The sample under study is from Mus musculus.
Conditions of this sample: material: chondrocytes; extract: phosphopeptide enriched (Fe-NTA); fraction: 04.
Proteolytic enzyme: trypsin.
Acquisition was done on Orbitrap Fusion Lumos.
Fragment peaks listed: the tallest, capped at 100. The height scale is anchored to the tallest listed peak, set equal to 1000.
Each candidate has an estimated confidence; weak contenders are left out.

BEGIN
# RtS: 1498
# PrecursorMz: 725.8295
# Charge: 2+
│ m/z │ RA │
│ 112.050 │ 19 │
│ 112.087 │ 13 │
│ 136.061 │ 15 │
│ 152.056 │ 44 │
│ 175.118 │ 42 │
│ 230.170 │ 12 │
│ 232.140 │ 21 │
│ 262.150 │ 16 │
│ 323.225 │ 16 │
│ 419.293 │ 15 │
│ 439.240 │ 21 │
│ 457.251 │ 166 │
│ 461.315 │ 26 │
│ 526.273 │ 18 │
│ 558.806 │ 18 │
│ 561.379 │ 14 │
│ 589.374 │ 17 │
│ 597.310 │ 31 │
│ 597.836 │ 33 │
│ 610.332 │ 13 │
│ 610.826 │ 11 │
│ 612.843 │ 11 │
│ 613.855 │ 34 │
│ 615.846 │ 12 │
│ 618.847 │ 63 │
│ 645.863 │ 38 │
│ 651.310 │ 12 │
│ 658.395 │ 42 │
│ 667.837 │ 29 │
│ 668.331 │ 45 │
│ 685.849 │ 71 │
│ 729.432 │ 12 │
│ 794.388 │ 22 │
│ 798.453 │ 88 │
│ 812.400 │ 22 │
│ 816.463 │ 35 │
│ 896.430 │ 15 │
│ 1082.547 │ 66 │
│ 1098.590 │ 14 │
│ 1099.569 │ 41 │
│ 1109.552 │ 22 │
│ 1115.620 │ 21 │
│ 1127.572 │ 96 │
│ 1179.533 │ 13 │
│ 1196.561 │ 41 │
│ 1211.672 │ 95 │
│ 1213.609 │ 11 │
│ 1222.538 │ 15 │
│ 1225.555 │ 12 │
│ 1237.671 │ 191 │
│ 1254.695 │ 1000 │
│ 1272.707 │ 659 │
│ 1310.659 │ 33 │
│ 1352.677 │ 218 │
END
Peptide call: [TMTpro]-RGAS[Phospho]AS[Phospho]PQGR
ID confidence: fairly high
Lower-ranked matches: n/a
Modified residues: a TMTpro tag on the N-terminus, phosphorylation on S4 and phosphorylation on S6
Chemical formula: C46[13C]7H94N18[15N]2O23P2
Theoretical neutral mass: 1449.6451 Da
Mass error: -0.5 ppm
Intensity explained: 12%
Source protein: Serine/arginine repetitive matrix protein 1 (Srrm1, Q52KI8)
Protein positions: 720-729
Protein's organism: Mus musculus
Residues whose order the peaks leave open: G2-A3, S4-S6, P7-Q8
Fragment matches: y4 457.251; y1 175.118; b4-H3PO4 658.395; y6-H3PO4 597.310; b1 461.315; y2 232.140; y4-H2O 439.240; y5-H3PO4 526.273; b3 589.374; b6-H3PO4 896.430; a3 561.379; imm. R-NH3 112.087; b5-H3PO4 729.432